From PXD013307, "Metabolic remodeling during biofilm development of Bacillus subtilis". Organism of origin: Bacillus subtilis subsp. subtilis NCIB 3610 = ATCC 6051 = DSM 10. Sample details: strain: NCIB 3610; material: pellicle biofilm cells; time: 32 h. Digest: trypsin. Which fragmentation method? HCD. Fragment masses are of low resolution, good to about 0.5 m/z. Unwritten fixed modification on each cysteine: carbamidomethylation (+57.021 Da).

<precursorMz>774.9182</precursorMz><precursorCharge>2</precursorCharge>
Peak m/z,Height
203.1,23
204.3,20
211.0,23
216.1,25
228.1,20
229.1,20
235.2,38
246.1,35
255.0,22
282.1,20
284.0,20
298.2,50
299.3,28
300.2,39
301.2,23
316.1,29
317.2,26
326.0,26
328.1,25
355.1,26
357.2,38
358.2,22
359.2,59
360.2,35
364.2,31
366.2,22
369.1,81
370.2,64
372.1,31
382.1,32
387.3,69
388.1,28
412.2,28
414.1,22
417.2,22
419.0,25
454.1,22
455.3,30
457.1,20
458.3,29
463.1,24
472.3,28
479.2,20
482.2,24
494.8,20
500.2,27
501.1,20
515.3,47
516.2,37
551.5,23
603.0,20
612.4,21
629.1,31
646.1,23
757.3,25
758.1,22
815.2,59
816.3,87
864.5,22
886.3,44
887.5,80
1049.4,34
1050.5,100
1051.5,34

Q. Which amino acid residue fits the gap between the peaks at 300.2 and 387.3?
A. Observed 87.1, residue mass 87.0, matched to serine (S).

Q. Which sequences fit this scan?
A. AIDSLYAGENGVLVK, 0.99

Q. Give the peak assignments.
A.
| m/z | ion |
|---|---|
| 228.1 | y2-H2O |
| 246.1 | y2 |
| 282.1 | b3-H2O |
| 300.2 | b3 |
| 359.2 | y3 |
| 369.1 | b4-H2O |
| 387.3 | b4 |
| 458.3 | y4 |
| 472.3 | a5 |
| 482.2 | b5-H2O |
| 500.2 | b5 |
| 515.3 | y5 |
| 612.4 | y6-NH3 |
| 629.1 | y6 |
| 815.2 | y8 |
| 886.3 | y9 |
| 1049.4 | y10 |

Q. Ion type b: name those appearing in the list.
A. b3, b4 and b5.